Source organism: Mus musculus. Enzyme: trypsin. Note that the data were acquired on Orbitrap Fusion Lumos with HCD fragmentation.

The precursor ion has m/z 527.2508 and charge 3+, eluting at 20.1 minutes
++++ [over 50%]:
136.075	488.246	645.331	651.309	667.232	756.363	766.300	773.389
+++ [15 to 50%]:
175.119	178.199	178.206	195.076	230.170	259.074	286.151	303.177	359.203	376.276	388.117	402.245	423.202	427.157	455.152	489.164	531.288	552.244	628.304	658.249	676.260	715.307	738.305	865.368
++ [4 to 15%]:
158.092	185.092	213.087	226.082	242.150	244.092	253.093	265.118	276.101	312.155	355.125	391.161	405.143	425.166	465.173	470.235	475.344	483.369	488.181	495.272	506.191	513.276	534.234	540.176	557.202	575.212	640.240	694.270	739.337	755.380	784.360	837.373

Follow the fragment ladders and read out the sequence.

The neutral mass calculated from the precursor m/z 527.2508 and charge 3+ is 1578.731 Da.

y series | from C-terminus | start H2O + H+ (19.018):
y1 175.119: +156.101 = R
y2 303.177: +128.058 = Q
y3 402.245: +99.068 = V
y4 531.288: +129.043 = E
y5 645.331: +114.043 = N
y6 773.389: +128.058 = Q
From the last y ion to the whole peptide (MH+): 806.35 = an open gap

The b series goes from the N-terminus, and its starting value is a proton (1.007):
b2 276.101: +275.094 = maybe M(+15.99) + Q; order not shown
b3 405.143: +129.042 = E
b4 506.191: +101.048 = T
b6 694.270: +188.079 = maybe G + M, or S + T; order not shown

b 694.270 plus y 773.389 differs from the neutral mass plus two protons by 113.09 = L/I

What the steps support is [gap 275.094]ET[gap 188.079]LQNEVQR; they leave the rest open. Read L as L or I.

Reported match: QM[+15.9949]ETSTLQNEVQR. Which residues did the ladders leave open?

275.094 = QM[+15.9949] (calculated 275.094)
188.079 = ST (calculated 188.080)
Whole peptide: calculated 1578.731 Da, measured 1578.731.

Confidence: 99%
Identified fragments: 645.331 (y5) | 773.389 (y6) | 756.363 (y6-NH3) | 402.245 (y3) | 175.119 (y1) | 489.164 (b4-NH3) | 259.074 (b2-NH3) | 531.288 (y4) | 303.177 (y2) | 286.151 (y2-NH3) | 676.260 (b6-H2O) | 628.304 (y5-NH3) | 388.117 (b3-NH3) | 755.380 (y6-H2O) | 488.181 (b4-H2O) | 513.276 (y4-H2O) | 506.191 (b4) | 694.270 (b6) | 276.101 (b2) | 158.092 (y1-NH3) | 405.143 (b3) | 575.212 (b5-H2O)